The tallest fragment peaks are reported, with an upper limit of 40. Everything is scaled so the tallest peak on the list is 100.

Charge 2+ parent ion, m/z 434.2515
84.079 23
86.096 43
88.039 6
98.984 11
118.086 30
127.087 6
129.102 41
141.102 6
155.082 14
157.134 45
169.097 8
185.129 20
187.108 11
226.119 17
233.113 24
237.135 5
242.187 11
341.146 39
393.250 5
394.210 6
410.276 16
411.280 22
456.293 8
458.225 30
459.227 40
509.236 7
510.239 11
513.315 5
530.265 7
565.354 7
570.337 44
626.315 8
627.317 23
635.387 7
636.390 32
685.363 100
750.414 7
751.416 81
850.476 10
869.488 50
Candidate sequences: {"KLPAPGADV": 0.99}
Modified residues: none; Chemical formula: C39H66N10O12; Intensity explained: 29%; Bonds covered: 4 of 8; Organism: Homo sapiens; Observed mass: 866.488 Da
Peak labels:
84.079 23 none
86.096 43 Imm-L/I
88.039 6 Imm-D
98.984 11 none
118.086 30 y1
127.087 6 none
129.102 41 none
141.102 6 none
155.082 14 none
157.134 45 none
169.097 8 none
185.129 20 none
187.108 11 none
226.119 17 internal APG
233.113 24 y2
237.135 5 none
242.187 11 b2
341.146 39 internal PGAD
393.250 5 b4-NH3
394.210 6 internal PAPGA
410.276 16 b4
411.280 22 none
456.293 8 none
458.225 30 y5
459.227 40 none
509.236 7 internal PAPGAD
510.239 11 none
513.315 5 none
530.265 7 none
565.354 7 none
570.337 44 none
626.315 8 y7
627.317 23 none
635.387 7 b7
636.390 32 none
685.363 100 none
750.414 7 b8
751.416 81 none
850.476 10 none
869.488 50 none

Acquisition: Organism: Homo sapiens. Sample conditions: run type: fraction series; strain: SK-N-MC expressing HLA-A*02:01; material: cells; health: Ewing sarcoma; treatment: untreated; extract: HLA class I peptides (bb7.2 immunoprecipitation); fraction: 4. The experiment did not involve protease digestion of the sample. The mass spectrometer was Orbitrap Fusion.